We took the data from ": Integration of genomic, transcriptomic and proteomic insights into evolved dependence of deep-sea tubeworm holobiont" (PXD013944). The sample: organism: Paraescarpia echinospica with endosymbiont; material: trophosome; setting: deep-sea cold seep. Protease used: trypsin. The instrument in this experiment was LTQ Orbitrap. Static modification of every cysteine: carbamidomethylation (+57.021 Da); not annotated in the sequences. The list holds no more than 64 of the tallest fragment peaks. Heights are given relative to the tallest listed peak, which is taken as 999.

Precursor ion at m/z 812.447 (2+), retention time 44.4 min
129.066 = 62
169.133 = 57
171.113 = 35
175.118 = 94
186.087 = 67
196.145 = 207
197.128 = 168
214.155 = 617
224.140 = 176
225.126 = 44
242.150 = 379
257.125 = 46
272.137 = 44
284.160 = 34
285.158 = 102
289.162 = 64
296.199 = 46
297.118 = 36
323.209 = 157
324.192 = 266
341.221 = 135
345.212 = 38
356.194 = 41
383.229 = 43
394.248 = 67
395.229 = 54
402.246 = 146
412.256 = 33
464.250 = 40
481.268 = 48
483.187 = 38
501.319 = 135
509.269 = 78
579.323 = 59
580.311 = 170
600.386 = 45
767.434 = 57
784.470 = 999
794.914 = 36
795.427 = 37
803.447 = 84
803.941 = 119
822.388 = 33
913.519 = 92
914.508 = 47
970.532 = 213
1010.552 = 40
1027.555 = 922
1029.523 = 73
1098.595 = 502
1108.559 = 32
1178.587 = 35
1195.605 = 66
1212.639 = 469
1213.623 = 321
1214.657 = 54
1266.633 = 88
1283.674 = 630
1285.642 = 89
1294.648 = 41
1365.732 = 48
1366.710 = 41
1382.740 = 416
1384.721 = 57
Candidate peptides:
#1 QIVANAGGEPSVVLNR 99%
Calculated monoisotopic mass: 1622.8740 Da
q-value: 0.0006
Order not fixed by the main ion series: Q1-I2, P10-S11
Interpreted peaks: 129.066 -> int(AG) | 171.113 -> int(VA) | 175.118 -> y1 | 186.087 -> int(AN) | 214.155 -> a2 | 224.140 -> b2-H2O | 225.126 -> b2-NH3 | 242.150 -> b2 | 257.125 -> int(ANA) | 272.137 -> y2-NH3 | 284.160 -> int(PSV) | 285.158 -> int(VAN) | 289.162 -> y2 | 323.209 -> b3-H2O | 324.192 -> b3-NH3 | 341.221 -> b3 | 356.194 -> int(VANA) | 383.229 -> int(PSVV) | 394.248 -> b4-H2O | 395.229 -> b4-NH3 | 402.246 -> y3 | 412.256 -> b4 | 501.319 -> y4 | 509.269 -> b5-NH3 | 579.323 -> b6-H2O | 580.311 -> b6-NH3 | 600.386 -> y5 | 767.434 -> y7-NH3 | 784.470 -> y7 | 803.447 -> precursor-H2O^2+ | 803.941 -> precursor-NH3^2+ | 913.519 -> y8 | 970.532 -> y9 | 1027.555 -> y10 | 1098.595 -> y11 | 1195.605 -> y12-NH3 | 1212.639 -> y12 | 1266.633 -> y13-NH3 | 1283.674 -> y13 | 1382.740 -> y14